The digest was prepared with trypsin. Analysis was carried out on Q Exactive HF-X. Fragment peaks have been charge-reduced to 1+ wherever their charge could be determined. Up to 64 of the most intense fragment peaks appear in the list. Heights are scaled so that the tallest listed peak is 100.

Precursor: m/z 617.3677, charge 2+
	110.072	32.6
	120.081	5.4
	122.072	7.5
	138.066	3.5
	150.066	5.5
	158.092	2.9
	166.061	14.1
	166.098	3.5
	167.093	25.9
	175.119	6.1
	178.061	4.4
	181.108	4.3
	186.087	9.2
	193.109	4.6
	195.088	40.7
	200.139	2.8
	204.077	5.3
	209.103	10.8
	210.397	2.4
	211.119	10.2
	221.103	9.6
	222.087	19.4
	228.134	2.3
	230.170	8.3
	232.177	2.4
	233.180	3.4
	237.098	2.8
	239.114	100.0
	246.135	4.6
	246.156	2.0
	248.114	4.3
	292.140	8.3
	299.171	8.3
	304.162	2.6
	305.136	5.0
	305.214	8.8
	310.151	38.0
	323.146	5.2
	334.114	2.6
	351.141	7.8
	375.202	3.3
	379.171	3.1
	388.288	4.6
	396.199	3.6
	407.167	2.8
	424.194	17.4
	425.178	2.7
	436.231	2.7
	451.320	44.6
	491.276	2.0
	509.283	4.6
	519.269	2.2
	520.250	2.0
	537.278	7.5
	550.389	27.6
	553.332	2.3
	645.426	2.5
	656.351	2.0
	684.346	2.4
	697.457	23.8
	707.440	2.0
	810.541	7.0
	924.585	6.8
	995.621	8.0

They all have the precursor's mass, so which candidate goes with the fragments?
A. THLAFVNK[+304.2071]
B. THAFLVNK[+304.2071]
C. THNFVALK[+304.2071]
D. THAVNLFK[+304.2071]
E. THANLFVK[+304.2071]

Choice E, THANLFVK[+304.2071].

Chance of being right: 0.99
Assignments: 451.320: y1 +K[+304.2071]; 550.389: y2 +V; 697.457: y3 +F; 810.541: y4 +L; 924.585: y5 +N; 995.621: y6 +A; 239.114: b2 +TH; 310.151: b3 +A; 424.194: b4 +N; 537.278: b5 +L; 684.346: b6 +F; 221.103: b2-18; 292.140: b3-18; 407.167: b4-17; 519.269: b5-18; 520.250: b5-17; 211.119: a2; 396.199: a4; 509.283: a5; 656.351: a6; 158.092: internal AN-28; 181.108: internal HA-28; 186.087: internal AN; 200.139: internal NL-28; 209.103: internal HA; 228.134: internal NL; 299.171: internal ANL; 323.146: internal HAN; 375.202: internal NLF; 436.231: internal HANL; 110.072: imm. H; 120.081: imm. F; 305.214: whole tag